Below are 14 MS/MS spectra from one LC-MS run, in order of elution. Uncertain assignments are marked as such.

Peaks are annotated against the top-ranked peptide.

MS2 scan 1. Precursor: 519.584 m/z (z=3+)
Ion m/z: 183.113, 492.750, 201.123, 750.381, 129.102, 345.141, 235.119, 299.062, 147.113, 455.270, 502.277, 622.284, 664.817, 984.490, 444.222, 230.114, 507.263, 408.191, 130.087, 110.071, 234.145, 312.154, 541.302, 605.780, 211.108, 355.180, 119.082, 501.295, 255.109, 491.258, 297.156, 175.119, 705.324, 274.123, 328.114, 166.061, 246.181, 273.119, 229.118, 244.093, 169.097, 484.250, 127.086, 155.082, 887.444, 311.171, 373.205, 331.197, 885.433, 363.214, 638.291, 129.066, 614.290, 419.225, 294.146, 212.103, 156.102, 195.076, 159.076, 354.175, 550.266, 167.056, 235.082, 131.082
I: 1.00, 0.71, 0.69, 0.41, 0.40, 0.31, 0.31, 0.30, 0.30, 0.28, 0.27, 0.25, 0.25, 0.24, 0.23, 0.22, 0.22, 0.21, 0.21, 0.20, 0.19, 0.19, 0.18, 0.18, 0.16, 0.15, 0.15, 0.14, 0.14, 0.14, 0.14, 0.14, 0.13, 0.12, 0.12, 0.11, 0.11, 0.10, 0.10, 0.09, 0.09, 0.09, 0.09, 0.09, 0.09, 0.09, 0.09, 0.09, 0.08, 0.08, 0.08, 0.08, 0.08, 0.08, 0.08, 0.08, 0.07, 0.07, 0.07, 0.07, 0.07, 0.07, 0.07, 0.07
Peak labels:
147.113 → y1 +K
234.145 → y2 +S
408.191 → y3 +C[+71.0371]
507.263 → y4 +V
622.284 → y5 +D
750.381 → y6 +K
887.444 → y7 +H
444.222 → y7^2
984.490 → y8 +P
492.750 → y8^2
550.266 → y9^2 +D
614.290 → y10^2 +Q
664.817 → y11^2 +T
229.118 → b2 +EV
129.102 → y1-18
130.087 → y1-17
605.780 → y10-17^2
211.108 → b2-18
312.154 → b3-18
201.123 → a2
212.103 → int TQ-18
230.114 → int TQ
235.119 → int PH
244.093 → int QD
274.123 → int VC[+71.0371]
345.141 → int TQD
363.214 → int PHK
110.071 → imm H
Rank 1: EVTQDPHKDVC[+71.0371]SK
Confidence in the match: 0.90
Lower-ranked matches: none in contention
Modifications: propionamide on C11; Source protein: Ankyrin-2 (Ank2, Q8C8R3); Species: Mus musculus; Residues the ladder does not order: E1-V2

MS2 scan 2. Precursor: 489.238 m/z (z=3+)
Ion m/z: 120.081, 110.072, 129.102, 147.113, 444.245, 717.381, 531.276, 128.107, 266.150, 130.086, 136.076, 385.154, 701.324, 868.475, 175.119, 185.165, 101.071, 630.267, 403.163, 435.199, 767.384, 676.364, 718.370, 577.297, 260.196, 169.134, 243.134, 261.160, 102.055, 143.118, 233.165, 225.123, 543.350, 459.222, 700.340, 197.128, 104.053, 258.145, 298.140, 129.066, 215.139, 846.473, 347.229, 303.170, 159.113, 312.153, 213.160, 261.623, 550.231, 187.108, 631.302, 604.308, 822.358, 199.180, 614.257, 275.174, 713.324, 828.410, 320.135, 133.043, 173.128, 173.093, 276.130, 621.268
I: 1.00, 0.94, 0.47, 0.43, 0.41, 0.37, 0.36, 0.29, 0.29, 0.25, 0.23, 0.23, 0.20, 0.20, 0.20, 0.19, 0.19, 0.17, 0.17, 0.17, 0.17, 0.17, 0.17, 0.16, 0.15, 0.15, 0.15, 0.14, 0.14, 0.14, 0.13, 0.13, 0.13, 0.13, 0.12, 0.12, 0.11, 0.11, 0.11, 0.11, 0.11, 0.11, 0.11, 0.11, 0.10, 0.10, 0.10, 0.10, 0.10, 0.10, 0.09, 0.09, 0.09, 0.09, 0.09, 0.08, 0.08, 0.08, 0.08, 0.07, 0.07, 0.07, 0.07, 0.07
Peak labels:
147.113 → y1 +K
444.245 → y4 +PAE
531.276 → y5 +S
717.381 → y7 +SV
243.134 → b2 +[+42.0106]-LS
403.163 → b3 +C[+57.0215]
550.231 → b4 +F
621.268 → b5 +A
129.102 → y1-18
130.086 → y1-17
258.145 → y2-18
828.410 → y8-17
225.123 → b2-18
385.154 → b3-18
128.107 → a1
215.139 → a2
298.140 → int PAE
101.071 → imm Q
102.055 → imm E
120.081 → imm F
133.043 → imm C(cam)
Rank 1: [+42.0106]-LSC[+57.0215]FAQSVSPAEK
Confidence in the match: 0.90
Lower-ranked matches: none in contention
Modifications: acetylation on the N-terminus and carbamidomethylation on C3; Source protein: Fascin (Fscn1, Q61553); Species: Mus musculus; Residues the ladder does not order: L1-S2, S7-V8, P10-E12

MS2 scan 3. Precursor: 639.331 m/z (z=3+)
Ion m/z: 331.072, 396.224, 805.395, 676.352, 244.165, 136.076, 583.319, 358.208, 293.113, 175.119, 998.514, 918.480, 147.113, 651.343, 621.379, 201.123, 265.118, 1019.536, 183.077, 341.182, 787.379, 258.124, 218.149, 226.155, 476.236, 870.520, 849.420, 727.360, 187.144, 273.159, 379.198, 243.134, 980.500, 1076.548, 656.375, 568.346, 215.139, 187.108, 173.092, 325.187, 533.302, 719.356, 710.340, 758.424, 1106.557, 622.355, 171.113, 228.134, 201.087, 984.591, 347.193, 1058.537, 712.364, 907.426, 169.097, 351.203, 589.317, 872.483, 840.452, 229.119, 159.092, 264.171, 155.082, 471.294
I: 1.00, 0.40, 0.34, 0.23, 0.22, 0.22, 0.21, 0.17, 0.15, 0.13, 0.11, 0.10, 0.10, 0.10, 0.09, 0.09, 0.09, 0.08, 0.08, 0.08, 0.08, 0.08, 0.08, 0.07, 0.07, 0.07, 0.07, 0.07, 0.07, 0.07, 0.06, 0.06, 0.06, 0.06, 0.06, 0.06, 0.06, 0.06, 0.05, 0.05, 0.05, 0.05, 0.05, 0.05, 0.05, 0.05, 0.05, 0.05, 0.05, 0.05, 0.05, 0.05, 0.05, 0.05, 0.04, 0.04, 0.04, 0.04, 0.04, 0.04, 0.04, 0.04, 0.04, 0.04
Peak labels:
147.113 → y1 +K
218.149 → y2 +A
347.193 → y3 +E
476.236 → y4 +E
589.317 → y5 +L
676.352 → y6 +S
805.395 → y7 +E
918.480 → y8 +I
1019.536 → y9 +T
1076.548 → y10 +G
710.340 → y13^2 +DDL
727.360 → b6
840.452 → b7 +L
998.514 → b9 +GT
201.123 → y2-17
787.379 → y7-18
1058.537 → y10-18
980.500 → b9-18
712.364 → b13-17^2
Rank 1: [+26.0157]-KKVDDDLGTIESLEEAK
Confidence in the match: 0.50
Lower-ranked matches: other (prob. 0.50)

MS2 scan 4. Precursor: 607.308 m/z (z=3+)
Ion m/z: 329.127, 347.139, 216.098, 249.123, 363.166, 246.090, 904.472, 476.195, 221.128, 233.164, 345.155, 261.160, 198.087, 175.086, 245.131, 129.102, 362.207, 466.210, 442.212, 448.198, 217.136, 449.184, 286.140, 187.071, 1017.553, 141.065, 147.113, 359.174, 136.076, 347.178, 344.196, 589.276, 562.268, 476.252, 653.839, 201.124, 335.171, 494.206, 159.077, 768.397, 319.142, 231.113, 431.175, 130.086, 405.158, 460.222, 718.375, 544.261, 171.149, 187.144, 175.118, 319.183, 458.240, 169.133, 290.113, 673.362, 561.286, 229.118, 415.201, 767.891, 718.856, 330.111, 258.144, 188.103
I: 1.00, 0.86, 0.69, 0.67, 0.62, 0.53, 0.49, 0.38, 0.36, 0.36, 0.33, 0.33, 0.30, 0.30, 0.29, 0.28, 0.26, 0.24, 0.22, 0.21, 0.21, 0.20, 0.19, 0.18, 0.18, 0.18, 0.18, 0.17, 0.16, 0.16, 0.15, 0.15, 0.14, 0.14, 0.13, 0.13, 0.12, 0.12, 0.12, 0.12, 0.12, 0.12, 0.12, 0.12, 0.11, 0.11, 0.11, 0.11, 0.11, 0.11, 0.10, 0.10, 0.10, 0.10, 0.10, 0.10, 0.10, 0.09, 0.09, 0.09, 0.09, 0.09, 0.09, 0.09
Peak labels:
147.113 → y1 +K
904.472 → y8
1017.553 → y9 +I
653.839 → y11^2 +SW[+15.9949]
767.891 → y13^2 +VE
187.071 → b2 +AD
286.140 → b3 +V
129.102 → y1-18
130.086 → y1-17
159.077 → a2
258.144 → a3
768.397 → y13^2 13C
Rank 1: ADVVESW[+15.9949]IGEKENSLK
Confidence in the match: 0.40
Lower-ranked matches: other (prob. 0.60)

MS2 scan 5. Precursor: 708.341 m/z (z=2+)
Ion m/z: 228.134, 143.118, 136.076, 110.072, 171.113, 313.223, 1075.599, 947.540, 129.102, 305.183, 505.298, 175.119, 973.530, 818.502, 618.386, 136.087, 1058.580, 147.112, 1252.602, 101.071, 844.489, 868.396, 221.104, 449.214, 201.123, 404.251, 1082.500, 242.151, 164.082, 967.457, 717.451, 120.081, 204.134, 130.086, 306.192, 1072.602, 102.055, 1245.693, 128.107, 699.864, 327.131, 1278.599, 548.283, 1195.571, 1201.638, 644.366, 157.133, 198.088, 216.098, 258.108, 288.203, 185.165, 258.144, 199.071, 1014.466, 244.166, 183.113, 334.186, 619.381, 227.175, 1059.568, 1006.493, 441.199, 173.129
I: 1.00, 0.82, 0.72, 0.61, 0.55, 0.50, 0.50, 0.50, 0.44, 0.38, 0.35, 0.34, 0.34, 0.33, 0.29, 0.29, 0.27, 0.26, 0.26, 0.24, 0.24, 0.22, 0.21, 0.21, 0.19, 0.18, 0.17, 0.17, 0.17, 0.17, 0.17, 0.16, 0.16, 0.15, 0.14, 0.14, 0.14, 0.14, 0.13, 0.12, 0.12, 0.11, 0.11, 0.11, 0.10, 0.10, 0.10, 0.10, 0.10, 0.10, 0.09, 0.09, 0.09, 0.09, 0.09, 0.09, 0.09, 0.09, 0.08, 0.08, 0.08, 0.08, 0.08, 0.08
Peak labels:
175.119 → y1 +R
868.396 → y7
967.457 → y8 +V
1082.500 → y9 +D
1195.571 → y10 +L
1252.602 → y11 +G
164.082 → b1 +[+26.0157]-H
221.104 → b2 +G
334.186 → b3 +L
449.214 → b4 +D
548.283 → b5 +V
136.087 → a1
306.192 → a3
258.144 → int VSA
102.055 → imm E
110.072 → imm H
120.081 → imm F
Rank 1: [+26.0157]-HGLDVSAC[+57.0215]EVFR
Confidence in the match: 0.80
Lower-ranked matches: other (prob. 0.20)

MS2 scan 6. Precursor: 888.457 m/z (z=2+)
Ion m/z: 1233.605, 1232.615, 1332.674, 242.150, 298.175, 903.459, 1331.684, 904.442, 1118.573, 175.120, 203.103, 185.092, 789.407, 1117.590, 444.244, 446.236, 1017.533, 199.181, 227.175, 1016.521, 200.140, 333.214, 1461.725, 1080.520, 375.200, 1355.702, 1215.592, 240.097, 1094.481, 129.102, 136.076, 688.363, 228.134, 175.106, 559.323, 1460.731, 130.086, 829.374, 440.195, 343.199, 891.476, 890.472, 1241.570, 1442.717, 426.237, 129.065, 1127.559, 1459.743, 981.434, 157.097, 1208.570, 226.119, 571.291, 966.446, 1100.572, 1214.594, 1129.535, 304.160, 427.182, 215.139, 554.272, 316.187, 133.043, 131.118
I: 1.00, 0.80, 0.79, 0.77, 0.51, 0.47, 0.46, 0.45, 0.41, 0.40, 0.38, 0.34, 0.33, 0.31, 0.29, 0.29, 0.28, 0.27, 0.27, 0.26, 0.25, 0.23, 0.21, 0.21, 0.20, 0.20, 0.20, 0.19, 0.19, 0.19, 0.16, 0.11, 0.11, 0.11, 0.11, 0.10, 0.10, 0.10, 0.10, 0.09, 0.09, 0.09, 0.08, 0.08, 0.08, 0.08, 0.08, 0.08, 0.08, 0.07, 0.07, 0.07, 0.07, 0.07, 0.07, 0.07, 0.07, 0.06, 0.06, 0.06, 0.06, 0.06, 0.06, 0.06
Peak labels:
175.120 → y1 +R
304.160 → y2 +E
375.200 → y3 +A
446.236 → y4 +A
559.323 → y5 +L
688.363 → y6 +E
789.407 → y7 +T
904.442 → y8 +N[+0.9840]
1017.533 → y9 +L
1118.573 → y10 +T
1233.605 → y11 +D
1332.674 → y12 +V
1460.731 → y13 +Q
203.103 → b2 +TT
316.187 → b3 +L
444.244 → b4 +Q
1100.572 → y10-18
1215.592 → y11-18
1442.717 → y13-18
185.092 → b2-18
298.175 → b3-18
426.237 → b4-18
175.106 → a2
200.140 → int QV-28
215.139 → int TL
228.134 → int QV
242.150 → int LQ
343.199 → int TLQ
Rank 1: TTLQVDTLN[+0.9840]TELAAER
Confidence in the match: 0.95
Lower-ranked matches: none in contention
Modifications: deamidation on N9; Source protein: Myosin-10 (Myh10, Q61879); Species: Mus musculus; Residues the ladder does not order: none

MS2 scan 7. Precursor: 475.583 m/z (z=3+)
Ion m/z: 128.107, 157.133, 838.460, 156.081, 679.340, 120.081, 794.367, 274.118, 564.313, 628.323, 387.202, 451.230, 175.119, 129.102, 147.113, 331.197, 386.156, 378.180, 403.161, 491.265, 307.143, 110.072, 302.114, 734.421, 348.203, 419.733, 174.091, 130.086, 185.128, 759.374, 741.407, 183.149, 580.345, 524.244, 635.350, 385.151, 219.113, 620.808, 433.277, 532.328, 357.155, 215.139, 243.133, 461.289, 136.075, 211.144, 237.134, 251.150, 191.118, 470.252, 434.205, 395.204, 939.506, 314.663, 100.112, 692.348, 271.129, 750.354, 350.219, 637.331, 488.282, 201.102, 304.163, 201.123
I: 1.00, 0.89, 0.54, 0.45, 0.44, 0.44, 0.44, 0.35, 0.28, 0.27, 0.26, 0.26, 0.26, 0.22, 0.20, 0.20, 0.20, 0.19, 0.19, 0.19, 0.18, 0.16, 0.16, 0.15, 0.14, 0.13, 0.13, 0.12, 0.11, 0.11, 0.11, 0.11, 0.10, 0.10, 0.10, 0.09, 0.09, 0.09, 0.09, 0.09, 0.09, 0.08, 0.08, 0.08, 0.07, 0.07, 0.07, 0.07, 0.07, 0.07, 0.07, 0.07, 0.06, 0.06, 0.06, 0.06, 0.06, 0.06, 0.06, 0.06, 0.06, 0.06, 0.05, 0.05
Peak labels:
147.113 → y1 +K
307.143 → y2 +C[+57.0215]
378.180 → y3 +A
491.265 → y4 +I
628.323 → y5 +H
314.663 → y5^2
741.407 → y6 +L
838.460 → y7 +P
419.733 → y7^2
939.506 → y8 +T
470.252 → y8^2
620.808 → y11^2 +N[-17.0265]GF
185.128 → b2 +AL
129.102 → y1-18
130.086 → y1-17
157.133 → a2
302.114 → int N[-17.0265]GF
348.203 → int PLH
403.161 → int N[-17.0265]GFT
461.289 → int PLHI
110.072 → imm H
120.081 → imm F
Rank 1: ALN[-17.0265]GFTPLHIAC[+57.0215]K
Confidence in the match: 0.70
Lower-ranked matches: other (prob. 0.30)

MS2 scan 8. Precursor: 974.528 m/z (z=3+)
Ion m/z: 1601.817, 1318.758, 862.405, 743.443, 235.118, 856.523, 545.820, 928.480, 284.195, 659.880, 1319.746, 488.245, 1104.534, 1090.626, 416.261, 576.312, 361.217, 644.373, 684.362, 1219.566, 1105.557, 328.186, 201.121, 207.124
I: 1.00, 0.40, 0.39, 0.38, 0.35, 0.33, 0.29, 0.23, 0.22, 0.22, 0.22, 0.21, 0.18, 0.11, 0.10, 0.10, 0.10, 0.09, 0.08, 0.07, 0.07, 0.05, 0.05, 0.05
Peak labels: no ion series assigned
Rank 1: unknown

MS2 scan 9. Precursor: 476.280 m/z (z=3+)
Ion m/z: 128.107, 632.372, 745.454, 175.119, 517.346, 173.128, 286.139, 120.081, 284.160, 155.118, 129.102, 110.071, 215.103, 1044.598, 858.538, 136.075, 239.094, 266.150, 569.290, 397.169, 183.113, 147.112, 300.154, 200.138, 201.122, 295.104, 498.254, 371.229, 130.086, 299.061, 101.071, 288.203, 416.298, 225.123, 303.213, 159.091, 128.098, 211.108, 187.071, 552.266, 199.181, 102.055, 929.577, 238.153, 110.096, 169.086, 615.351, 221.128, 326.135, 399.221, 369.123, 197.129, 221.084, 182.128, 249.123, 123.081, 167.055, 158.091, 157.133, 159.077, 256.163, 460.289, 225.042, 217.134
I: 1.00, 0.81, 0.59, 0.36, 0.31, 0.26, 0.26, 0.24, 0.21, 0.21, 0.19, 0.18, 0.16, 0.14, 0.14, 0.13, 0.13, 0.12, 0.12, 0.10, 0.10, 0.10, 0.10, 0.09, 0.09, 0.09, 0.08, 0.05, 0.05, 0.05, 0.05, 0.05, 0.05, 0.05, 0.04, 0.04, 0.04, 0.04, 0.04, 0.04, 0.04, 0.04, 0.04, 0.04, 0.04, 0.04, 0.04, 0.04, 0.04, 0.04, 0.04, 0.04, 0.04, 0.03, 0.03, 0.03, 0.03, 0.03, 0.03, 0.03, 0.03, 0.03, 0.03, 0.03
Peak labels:
175.119 → y1 +R
303.213 → y2 +K
416.298 → y3 +I
517.346 → y4 +T
632.372 → y5 +D
745.454 → y6 +I
858.538 → y7 +L
929.577 → y8 +A
1044.598 → y9 +D
284.160 → b2 +[+42.0106]-LQ
498.254 → b4 +VD
569.290 → b5 +A
158.091 → y1-17
200.138 → y3-17^2
615.351 → y5-17
266.150 → b2-18
552.266 → b5-17
128.107 → a1
256.163 → a2
159.077 → int DA-28
187.071 → int DA
215.103 → int VD
286.139 → int VDA
300.154 → int DAL
399.221 → int VDAL
101.071 → imm Q
Rank 1: [+42.0106]-LQVDALIDTIKR
Confidence in the match: 0.85
Lower-ranked matches: other (prob. 0.15)
Modifications: acetylation on the N-terminus; Source protein: Unconventional myosin-XVIIIa (Myo18a, Q9JMH9); Species: Mus musculus; Residues the ladder does not order: L1-Q2

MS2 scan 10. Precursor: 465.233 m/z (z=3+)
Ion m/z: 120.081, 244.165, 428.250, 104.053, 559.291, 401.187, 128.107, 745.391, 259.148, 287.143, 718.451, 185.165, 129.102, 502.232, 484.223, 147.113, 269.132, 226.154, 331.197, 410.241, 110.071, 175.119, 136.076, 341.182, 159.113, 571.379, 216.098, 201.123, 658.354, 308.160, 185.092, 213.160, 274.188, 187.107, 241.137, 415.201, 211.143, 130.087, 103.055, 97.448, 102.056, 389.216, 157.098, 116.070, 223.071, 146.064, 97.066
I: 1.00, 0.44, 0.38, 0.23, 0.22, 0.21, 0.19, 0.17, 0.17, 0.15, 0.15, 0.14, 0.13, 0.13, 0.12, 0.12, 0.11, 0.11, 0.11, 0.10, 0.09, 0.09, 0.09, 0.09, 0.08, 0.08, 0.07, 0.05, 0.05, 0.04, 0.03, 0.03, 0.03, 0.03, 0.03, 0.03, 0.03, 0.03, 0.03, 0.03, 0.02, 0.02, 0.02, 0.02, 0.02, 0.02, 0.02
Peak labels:
147.113 → y1 +K
244.165 → y2 +P
331.197 → y3 +S
428.250 → y4 +P
559.291 → y5 +M
658.354 → y6 +V
745.391 → y7 +S
287.143 → b2 +[+42.0106]-IM
401.187 → b3 +N
502.232 → b4 +T
129.102 → y1-18
130.087 → y1-17
226.154 → y2-18
157.098 → y3-18^2
410.241 → y4-18
269.132 → b2-18
484.223 → b4-18
128.107 → a1
259.148 → a2
159.113 → int SV-28
185.092 → int PS
187.107 → int SV
216.098 → int NT
415.201 → int SVMP
104.053 → imm M
120.081 → imm F
Rank 1: [+42.0106]-IMNTFSVMPSPK
Confidence in the match: 0.90
Lower-ranked matches: none in contention
Modifications: acetylation on the N-terminus; Residues the ladder does not order: I1-M2

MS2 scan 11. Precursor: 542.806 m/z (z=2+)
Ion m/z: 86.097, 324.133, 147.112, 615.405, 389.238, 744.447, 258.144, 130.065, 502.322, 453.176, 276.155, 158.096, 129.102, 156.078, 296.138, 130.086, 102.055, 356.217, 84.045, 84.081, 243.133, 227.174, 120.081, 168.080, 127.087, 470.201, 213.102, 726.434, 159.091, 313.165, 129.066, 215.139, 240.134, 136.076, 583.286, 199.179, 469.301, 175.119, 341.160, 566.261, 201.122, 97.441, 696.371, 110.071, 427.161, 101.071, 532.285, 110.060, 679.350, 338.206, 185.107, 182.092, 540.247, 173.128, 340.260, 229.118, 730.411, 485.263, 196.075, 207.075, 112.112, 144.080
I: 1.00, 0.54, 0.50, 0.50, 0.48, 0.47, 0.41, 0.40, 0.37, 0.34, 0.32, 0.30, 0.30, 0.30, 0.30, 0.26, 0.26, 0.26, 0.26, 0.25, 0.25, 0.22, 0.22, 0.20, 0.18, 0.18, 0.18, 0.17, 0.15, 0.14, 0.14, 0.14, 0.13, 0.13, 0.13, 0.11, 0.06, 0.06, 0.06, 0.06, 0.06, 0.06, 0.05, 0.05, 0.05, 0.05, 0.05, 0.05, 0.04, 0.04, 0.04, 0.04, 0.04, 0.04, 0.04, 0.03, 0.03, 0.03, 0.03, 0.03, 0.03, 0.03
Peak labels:
147.112 → y1 +K
276.155 → y2 +E
389.238 → y3 +L
502.322 → y4 +L
615.405 → y5 +L
744.447 → y6 +E
341.160 → b2 +[+26.0157]-QW
470.201 → b3 +E
583.286 → b4 +L
696.371 → b5 +L
129.102 → y1-18
130.086 → y1-17
258.144 → y2-18
726.434 → y6-18
324.133 → b2-17
453.176 → b3-17
566.261 → b4-17
127.087 → a1
313.165 → a2
199.179 → int LL-28
215.139 → int EL-28
227.174 → int LL
243.133 → int EL
338.206 → int ELL-18
340.260 → int LLL
356.217 → int ELL
469.301 → int ELLL
84.045 → imm E-18
84.081 → imm K-17
86.097 → imm L/I
101.071 → imm Q
102.055 → imm E
159.091 → imm W
Rank 1: [+26.0157]-QWELLLEK
Confidence in the match: 0.40
Lower-ranked matches: other (prob. 0.60)

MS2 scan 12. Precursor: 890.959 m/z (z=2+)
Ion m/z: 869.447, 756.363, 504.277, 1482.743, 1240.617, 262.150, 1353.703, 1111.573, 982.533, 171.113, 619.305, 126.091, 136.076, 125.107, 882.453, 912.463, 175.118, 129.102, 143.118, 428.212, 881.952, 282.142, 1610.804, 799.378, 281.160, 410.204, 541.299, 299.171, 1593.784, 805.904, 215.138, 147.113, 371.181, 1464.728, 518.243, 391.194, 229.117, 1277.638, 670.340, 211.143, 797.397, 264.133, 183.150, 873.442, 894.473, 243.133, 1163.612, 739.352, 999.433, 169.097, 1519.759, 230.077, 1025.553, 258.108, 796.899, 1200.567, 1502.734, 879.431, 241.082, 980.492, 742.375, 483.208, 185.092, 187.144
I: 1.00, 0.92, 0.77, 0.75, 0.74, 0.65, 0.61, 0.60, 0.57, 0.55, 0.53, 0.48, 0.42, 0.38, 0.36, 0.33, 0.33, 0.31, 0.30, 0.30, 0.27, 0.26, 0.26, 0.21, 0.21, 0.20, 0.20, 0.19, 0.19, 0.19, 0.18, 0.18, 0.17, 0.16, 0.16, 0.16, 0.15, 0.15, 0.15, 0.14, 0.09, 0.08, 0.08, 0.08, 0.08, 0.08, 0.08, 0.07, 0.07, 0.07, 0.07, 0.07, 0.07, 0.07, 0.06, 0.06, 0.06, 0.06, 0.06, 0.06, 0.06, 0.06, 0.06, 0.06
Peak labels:
175.118 → y1 +R
262.150 → y2 +S
391.194 → y3 +E
504.277 → y4 +L
619.305 → y5 +D
756.363 → y6 +H
869.447 → y7 +L
982.533 → y8 +I
1111.573 → y9 +E
1240.617 → y10 +E
1353.703 → y11 +L
1482.743 → y12 +E
1610.804 → y13 +Q
805.904 → y13^2
171.113 → b1 +[+42.0106]-K
299.171 → b2 +Q
428.212 → b3 +E
541.299 → b4 +L
670.340 → b5 +E
799.378 → b6 +E
912.463 → b7 +I
1025.553 → b8 +L
1277.638 → b10 +HD
1519.759 → b12 +LE
1464.728 → y12-18
1593.784 → y13-17
796.899 → y13-18^2
797.397 → y13-17^2
281.160 → b2-18
282.142 → b2-17
410.204 → b3-18
1502.734 → b12-17
143.118 → a1
881.952 → precursor-18^2
215.138 → int EL-28
229.117 → int DL
243.133 → int EL
258.108 → int QE
882.453 → precursor-18^2 13C
Rank 1: [+42.0106]-KQELEEILHDLESR
Confidence in the match: 0.90
Lower-ranked matches: none in contention
Modifications: acetylation on the N-terminus; Source protein: Myosin-10 (Myh10, Q61879); Species: Mus musculus; Residues the ladder does not order: none

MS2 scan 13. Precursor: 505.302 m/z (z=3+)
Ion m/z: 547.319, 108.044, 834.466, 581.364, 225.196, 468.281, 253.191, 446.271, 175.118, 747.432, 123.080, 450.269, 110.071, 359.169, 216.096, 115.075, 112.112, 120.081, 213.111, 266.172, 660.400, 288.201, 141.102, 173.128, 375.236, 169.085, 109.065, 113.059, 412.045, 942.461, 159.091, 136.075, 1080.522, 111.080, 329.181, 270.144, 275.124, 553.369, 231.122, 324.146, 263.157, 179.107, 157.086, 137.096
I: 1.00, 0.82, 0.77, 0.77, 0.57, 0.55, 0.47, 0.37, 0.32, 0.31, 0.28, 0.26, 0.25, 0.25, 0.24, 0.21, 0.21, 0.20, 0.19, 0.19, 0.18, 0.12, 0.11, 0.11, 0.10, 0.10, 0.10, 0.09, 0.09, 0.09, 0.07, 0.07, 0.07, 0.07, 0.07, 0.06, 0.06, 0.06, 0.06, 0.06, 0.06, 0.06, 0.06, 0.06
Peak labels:
175.118 → y1 +R
288.201 → y2 +L
375.236 → y3 +S
446.271 → y4 +A
547.319 → y5 +T
660.400 → y6 +I
747.432 → y7 +S
834.466 → y8 +S
253.191 → b2 +[+26.0157]-LI
468.281 → b4 +SQ
581.364 → b5 +I
450.269 → b4-18
112.112 → a1
225.196 → a2
553.369 → a5
216.096 → int SQ
329.181 → int ISQ
Rank 1: [+26.0157]-LISQIVSSITASLR
Confidence in the match: 0.90
Lower-ranked matches: none in contention
Modifications: an acetaldehyde adduct on the N-terminus; Residues the ladder does not order: L1-I2, S3-Q4

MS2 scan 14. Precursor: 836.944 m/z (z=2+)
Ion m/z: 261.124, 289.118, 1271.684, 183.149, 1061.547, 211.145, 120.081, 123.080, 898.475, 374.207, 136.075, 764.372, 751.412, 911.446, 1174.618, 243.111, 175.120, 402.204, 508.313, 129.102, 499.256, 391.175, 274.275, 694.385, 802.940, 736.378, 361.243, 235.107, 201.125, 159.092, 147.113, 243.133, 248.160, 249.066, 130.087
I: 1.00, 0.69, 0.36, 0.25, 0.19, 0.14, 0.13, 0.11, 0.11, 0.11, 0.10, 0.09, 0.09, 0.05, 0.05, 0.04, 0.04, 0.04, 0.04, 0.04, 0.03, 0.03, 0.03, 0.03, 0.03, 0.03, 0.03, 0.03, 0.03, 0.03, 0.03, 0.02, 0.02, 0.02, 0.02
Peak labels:
147.113 → y1 +K
248.160 → y2 +T
361.243 → y3 +L
508.313 → y4 +F
694.385 → y5 +W
751.412 → y6 +G
898.475 → y7 +F
1061.547 → y8 +Y
1174.618 → y9 +L
1271.684 → y10 +P
289.118 → b2 +[+26.0157]-DF
402.204 → b3 +L
499.256 → b4 +P
129.102 → y1-18
130.087 → y1-17
261.124 → a2
374.207 → a3
183.149 → int LP-28
211.145 → int LP
391.175 → int FGW
764.372 → int PLYFGW
120.081 → imm F
136.075 → imm Y
159.092 → imm W
Rank 1: [+26.0157]-DFLPLYFGWFLTK
Confidence in the match: 0.80
Lower-ranked matches: other (prob. 0.20)

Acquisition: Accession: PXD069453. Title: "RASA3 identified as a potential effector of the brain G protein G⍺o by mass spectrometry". Species: Mus musculus. The sample: material: whole brain lysate immunoprecipitate; treatment: anti-Gαo IP, GDP; dose: 100 µM nucleotide; extract: gel plug in-gel tryptic digest. Enzyme used for proteolysis: trypsin. Run on Q Exactive Plus.